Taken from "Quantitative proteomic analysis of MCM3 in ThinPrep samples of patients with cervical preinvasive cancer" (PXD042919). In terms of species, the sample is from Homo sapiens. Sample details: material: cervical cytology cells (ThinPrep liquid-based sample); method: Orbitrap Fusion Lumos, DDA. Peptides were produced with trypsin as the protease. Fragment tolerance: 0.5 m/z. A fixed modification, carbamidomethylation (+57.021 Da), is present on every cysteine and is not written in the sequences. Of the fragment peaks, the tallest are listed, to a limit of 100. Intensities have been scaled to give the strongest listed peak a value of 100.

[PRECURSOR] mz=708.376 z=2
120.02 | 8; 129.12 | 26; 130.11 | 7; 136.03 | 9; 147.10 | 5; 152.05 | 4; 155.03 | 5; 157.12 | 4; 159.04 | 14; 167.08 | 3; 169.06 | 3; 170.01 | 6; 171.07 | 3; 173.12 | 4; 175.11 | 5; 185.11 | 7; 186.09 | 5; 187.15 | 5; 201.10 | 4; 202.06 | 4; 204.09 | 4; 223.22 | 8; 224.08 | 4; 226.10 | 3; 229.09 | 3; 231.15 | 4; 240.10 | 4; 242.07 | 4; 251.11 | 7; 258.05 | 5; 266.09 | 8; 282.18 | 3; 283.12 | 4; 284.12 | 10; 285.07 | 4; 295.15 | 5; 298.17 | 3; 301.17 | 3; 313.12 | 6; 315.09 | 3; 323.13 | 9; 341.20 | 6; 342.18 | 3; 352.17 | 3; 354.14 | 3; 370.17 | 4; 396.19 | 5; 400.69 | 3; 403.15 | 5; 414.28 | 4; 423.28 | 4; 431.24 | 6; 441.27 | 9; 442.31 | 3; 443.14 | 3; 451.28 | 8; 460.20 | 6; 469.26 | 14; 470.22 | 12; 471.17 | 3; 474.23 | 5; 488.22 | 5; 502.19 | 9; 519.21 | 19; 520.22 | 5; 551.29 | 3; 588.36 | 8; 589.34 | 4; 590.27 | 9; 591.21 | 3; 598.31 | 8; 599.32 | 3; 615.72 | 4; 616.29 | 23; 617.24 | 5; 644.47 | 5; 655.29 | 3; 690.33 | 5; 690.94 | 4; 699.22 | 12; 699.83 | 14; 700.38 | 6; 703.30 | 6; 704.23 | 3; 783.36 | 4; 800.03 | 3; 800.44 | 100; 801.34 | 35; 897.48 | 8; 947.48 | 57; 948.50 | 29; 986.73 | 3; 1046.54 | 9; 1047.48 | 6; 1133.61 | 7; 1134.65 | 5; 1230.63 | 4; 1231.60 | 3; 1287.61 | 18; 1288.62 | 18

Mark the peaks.
175.11 y1 +R, 519.21 y4 +PCS, 590.27 y5 +A, 703.30 y6 +L, 800.44 y7 +P, 947.48 y8 +F, 474.23 y8^2+, 1046.54 y9 +V, 1133.61 y10 +S, 1230.63 y11 +P, 1287.61 y12 +G, 283.12 b3 +KGP, 370.17 b4 +S, 469.26 b5 +V, 616.29 b6 +F, 897.48 b9 +PLA, 157.12 y1-18, 502.19 y4-17, 783.36 y7-17, 169.06 b2-17, 266.09 b3-17, 451.28 b5-18, 598.31 b6-18, 441.27 a5, 588.36 a6, 699.22 parent-18^2+, 120.02 imm F, 520.22 y4 isotope, 591.21 y5 isotope, 617.24 b6 isotope, 704.23 y6 isotope, 801.34 y7 isotope, 948.50 y8 isotope, 1047.48 y9 isotope, 1134.65 y10 isotope, 1231.60 y11 isotope, 1288.62 y12 isotope

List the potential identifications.
KGPSVFPLAPCSR, probability 99%

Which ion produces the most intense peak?
Ion: y7. m/z: 800.44. Corresponds to the last 7 residues (PLAPCSR), charge 1+.

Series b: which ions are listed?
b3, b4, b5, b6 and b9.

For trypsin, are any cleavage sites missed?
1 altogether: after K1.

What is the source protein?
Immunoglobulin heavy constant gamma 2 (IGHG2, P01859), residues 4 to 16; number of other genes with the same peptide: 2.